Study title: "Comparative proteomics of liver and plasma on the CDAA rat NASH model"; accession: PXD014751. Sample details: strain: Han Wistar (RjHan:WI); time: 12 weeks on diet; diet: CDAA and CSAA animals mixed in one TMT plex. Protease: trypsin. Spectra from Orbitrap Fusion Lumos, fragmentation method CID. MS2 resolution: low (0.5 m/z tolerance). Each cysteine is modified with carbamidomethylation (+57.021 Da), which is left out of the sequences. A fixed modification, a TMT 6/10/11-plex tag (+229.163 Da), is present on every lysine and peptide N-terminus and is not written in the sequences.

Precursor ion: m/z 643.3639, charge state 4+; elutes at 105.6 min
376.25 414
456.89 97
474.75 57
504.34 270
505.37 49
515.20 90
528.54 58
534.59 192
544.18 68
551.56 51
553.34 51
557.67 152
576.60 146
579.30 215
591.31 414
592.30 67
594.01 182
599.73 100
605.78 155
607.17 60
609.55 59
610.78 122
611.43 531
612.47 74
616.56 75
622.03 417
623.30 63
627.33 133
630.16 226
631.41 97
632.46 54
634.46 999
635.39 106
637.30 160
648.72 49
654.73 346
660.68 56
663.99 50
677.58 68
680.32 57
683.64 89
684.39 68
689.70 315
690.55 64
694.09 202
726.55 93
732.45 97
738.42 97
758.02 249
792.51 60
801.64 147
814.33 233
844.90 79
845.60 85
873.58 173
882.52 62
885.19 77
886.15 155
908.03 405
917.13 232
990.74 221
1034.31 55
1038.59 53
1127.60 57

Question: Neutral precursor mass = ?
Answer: 2569.426 Da, i.e. (m/z − 1.00728) × 4.

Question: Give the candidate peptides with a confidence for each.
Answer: SQKTPSVTVQSSGSFSQK, very strong, 99%

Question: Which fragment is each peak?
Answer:
ion	m/z
y1+	376.25
y2+	504.34
y2+ 13C	505.37
y3+	591.31
y3+ 13C	592.30
b7++	594.01
b9++	694.09
y4+	738.42
b10++	758.02
b11++	801.64
b12++	844.90
b13++	873.58
y6+	882.52
y15++	885.19
b14-H2O++	908.03
b14++	917.13
b15++	990.74
b16++	1034.31
y8-H2O+	1038.59
y17++	1127.60

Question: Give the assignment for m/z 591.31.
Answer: The ion y3+ accounts for m/z 591.31: the last 3 residues (SQK), charge 1+.

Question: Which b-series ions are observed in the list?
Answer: b7, b9, b10, b11, b12, b13, b14, b15 and b16.